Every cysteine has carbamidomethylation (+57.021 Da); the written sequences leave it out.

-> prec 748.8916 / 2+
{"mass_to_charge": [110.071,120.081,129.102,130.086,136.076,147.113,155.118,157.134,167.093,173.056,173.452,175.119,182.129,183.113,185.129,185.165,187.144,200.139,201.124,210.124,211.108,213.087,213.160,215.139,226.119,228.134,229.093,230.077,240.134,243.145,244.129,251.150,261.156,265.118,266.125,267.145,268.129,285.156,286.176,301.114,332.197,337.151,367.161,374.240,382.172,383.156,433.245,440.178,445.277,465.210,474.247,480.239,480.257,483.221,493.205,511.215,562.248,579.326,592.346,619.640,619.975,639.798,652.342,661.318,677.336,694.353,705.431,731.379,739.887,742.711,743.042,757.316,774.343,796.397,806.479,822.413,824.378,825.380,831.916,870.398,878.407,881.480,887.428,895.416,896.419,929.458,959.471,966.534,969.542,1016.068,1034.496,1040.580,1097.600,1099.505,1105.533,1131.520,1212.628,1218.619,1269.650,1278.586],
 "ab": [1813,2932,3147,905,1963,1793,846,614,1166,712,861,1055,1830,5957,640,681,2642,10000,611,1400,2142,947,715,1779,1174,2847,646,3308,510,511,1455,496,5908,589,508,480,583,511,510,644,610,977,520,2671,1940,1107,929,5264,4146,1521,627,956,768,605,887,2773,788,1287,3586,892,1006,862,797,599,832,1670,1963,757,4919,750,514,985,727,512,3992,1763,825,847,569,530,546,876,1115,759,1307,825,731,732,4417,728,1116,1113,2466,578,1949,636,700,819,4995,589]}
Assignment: QVGDGAYTLFAINK
How sure: 99%
Modifications: none | Intensity explained: 66% | Cleavages seen: 12 of 13 | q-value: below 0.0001 | Neutral mass: 1495.769 Da | Residues whose order the peaks leave open: Q1-V2
Fragment ions: 120.081 is immonium F; 129.102 is y1-H2O; 130.086 is y1-NH3; 136.076 is immonium Y; 147.113 is y1; 157.134 is AI-CO internal; 173.056 is GD internal; 185.129 is AI internal; 187.144 is TL-CO internal; 200.139 is a2; 210.124 is b2-H2O; 211.108 is b2-NH3; 215.139 is TL internal; 228.134 is b2; 230.077 is GDG internal; 243.145 is y2-H2O; 244.129 is y2-NH3; 261.156 is y2; 265.118 is YT internal; 267.145 is b3-H2O; 268.129 is b3-NH3; 285.156 is b3; 301.114 is GDGA internal; 332.197 is LFA internal; 374.240 is y3; 382.172 is b4-H2O; 383.156 is b4-NH3; 433.245 is TLFA internal; 440.178 is b5-NH3; 445.277 is y4; 511.215 is b6-NH3; 592.346 is y5; 705.431 is y6; 739.887 is p-H2O^2+; 774.343 is b8-H2O; 806.479 is y7; 887.428 is b9-H2O; 969.542 is y8; 1034.496 is b10-H2O; 1040.580 is y9; 1097.600 is y10; 1105.533 is b11-H2O; 1212.628 is y11; 1218.619 is b12-H2O; 1269.650 is y12

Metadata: Organisms in this study: Sulfurospirillum multivorans and Sulfurospirillum cavolei NBRC 109482. Experimental condition: material: cells; extract: crude extract, short SDS gel cleanup. Digestion enzyme: trypsin. Recorded with HCD fragmentation (instrument: Orbitrap Fusion).